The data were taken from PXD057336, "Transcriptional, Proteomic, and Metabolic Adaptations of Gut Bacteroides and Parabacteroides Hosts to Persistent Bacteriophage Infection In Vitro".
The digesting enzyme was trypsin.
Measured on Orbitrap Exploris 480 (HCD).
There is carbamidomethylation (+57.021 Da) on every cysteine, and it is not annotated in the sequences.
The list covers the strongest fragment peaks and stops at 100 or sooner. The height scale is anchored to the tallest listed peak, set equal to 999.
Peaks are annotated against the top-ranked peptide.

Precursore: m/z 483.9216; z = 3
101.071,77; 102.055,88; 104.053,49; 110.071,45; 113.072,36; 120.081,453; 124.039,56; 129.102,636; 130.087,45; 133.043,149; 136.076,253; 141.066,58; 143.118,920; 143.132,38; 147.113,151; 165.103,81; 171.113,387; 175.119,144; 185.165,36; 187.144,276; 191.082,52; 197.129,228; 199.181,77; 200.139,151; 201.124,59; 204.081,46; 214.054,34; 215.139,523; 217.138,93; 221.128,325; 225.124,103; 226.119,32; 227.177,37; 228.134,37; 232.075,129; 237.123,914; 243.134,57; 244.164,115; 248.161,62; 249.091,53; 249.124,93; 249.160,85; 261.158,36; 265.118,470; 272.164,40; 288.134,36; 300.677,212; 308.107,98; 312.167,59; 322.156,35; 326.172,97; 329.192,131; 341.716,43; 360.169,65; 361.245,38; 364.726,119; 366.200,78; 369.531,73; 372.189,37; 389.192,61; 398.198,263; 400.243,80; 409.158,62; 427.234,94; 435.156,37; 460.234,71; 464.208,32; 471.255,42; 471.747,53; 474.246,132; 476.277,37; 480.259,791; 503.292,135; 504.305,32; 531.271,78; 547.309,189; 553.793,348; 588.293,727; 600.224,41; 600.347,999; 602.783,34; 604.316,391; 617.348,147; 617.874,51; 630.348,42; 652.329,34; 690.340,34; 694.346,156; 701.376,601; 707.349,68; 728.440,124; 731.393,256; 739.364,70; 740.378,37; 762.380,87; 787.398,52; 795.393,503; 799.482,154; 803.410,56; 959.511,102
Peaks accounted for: a1 (102.055) | F immonium (120.081) | C(cam) immonium (133.043) | y1 (175.119) | a2 (215.139) | b2-H2O (225.124) | internal PGA (226.119) | b2 (243.134) | y6++ (300.677) | b3-H2O (326.172) | internal CAK (360.169) | y7++ (364.726) | y10+++ (369.531) | y8++ (400.243) | y9-H2O++ (471.255) | y9-NH3++ (471.747) | y9++ (480.259) | y5 (503.292) | y10++ (553.793) | y6 (600.347) | y11++ (604.316) | y7 (728.440) | y8 (799.482) | y9 (959.511)
Putative peptide: ELTFCAKPGATVR
Posterior probability: 99%
Modified residues: only the fixed ones; Monoisotopic mass: 1448.7446 Da; Share of listed intensity explained: 33%; Backbone bonds with an ion: 8 of 12; Neutral mass: 1448.743 Da; Residues whose order the peaks leave open: E1-L2, G9-V12
Likely interfering peptide: AVTM[+15.9949]ADITK [z=2] - y1 (147.113) | b2 (171.113) | y2 (248.161) | y3 (361.245) | y5 (547.309) | y6 (694.346) | y7 (795.393)